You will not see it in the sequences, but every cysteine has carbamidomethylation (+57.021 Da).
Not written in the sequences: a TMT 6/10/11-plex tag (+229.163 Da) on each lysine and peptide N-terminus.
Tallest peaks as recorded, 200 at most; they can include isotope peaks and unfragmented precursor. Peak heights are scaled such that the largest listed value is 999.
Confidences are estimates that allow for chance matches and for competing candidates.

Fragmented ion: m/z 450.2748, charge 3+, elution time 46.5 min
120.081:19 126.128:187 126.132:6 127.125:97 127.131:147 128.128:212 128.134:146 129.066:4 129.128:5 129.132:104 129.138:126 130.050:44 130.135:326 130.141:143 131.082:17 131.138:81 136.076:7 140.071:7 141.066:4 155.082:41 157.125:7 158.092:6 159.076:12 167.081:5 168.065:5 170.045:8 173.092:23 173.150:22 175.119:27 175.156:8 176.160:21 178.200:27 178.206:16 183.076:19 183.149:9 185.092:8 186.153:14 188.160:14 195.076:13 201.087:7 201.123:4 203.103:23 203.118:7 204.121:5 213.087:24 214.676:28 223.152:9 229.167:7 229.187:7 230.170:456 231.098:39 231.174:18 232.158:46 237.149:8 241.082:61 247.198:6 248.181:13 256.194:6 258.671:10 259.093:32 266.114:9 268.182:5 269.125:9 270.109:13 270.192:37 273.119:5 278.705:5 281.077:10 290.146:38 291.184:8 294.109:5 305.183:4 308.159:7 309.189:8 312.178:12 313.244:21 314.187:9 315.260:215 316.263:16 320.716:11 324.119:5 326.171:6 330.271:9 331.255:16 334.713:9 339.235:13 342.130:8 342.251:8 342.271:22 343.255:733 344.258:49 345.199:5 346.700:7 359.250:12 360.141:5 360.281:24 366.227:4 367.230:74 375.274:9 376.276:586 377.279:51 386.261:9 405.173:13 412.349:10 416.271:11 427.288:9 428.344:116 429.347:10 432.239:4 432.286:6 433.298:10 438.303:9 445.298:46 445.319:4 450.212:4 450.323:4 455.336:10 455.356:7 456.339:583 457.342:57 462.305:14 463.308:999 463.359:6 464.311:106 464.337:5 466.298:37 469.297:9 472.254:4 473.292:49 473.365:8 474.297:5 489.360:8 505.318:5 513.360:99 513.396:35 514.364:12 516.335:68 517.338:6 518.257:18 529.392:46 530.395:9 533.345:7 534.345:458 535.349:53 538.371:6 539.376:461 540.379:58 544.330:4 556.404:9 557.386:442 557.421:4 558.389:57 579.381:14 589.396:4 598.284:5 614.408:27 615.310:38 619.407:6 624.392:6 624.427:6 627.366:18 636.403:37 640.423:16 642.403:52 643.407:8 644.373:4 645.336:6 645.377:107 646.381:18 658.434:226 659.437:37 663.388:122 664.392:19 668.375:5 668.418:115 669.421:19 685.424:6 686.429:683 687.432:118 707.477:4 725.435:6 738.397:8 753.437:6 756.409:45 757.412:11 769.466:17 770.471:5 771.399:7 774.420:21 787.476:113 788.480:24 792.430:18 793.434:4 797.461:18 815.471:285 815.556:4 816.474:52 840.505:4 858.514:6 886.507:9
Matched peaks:
376.276  y1 +K
463.308  y2 +S
232.158  y2 2+
534.345  y3 +A
663.388  y4 +E
792.430  y5 +E
343.255  b1 +L
456.339  b2 +I
557.386  b3 +T
686.429  b4 +E
815.471  b5 +E
886.507  b6 +A
359.250  y1-NH3
445.298  y2-H2O
223.152  y2-H2O 2+
516.335  y3-H2O
258.671  y3-H2O 2+
645.377  y4-H2O
774.420  y5-H2O
539.376  b3-H2O
668.418  b4-H2O
797.461  b5-H2O
315.260  a1
428.344  a2
529.392  a3
658.434  a4
787.476  a5
858.514  a6
131.082  int AS-CO
141.066  int AS-H2O
159.076  int AS
173.092  int EA-CO
183.076  int EA-H2O
201.087  int EA
203.103  int TE-CO
213.087  int TE-H2O
231.098  int TE
241.082  int EE-H2O
259.093  int EE
342.130  int TEE-H2O
360.141  int TEE
230.170  tag ion
126.128  reporter
126.132  reporter
127.125  reporter
127.131  reporter
128.128  reporter
128.134  reporter
129.128  reporter
129.132  reporter
129.138  reporter
130.135  reporter
130.141  reporter
131.138  reporter
231.174  tag ion iso1
316.263  a1 iso1
344.258  b1 iso1
377.279  y1 iso1
429.347  a2 iso1
457.342  b2 iso1
464.311  y2 iso1
517.338  y3-H2O iso1
530.395  a3 iso1
535.349  y3 iso1
540.379  b3-H2O iso1
558.389  b3 iso1
646.381  y4-H2O iso1
659.437  a4 iso1
664.392  y4 iso1
669.421  b4-H2O iso1
687.432  b4 iso1
788.480  a5 iso1
793.434  y5 iso1
816.474  b5 iso1
Suggested sequence: LITEEASK - very strong
PTMs: only the fixed ones
Theoretical neutral mass: 1347.8015 Da
Precursor mass error: +0.8 ppm
Explained intensity: 85%
Order not shown by the fragments: none

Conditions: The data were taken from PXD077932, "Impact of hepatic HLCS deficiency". The sample was obtained from Mus musculus. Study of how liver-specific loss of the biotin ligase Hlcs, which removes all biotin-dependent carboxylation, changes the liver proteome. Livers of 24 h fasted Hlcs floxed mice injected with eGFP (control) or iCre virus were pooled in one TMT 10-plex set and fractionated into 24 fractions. The sample: run type: fraction series; material: liver; genotype: Hlcs floxed; time: 24 h fasted; tmt mix: eGFP-injected control and iCre-injected Hlcs liver knockout; fraction: 3. Digest: trypsin. Instrument: Orbitrap Fusion Lumos (fragmentation by HCD).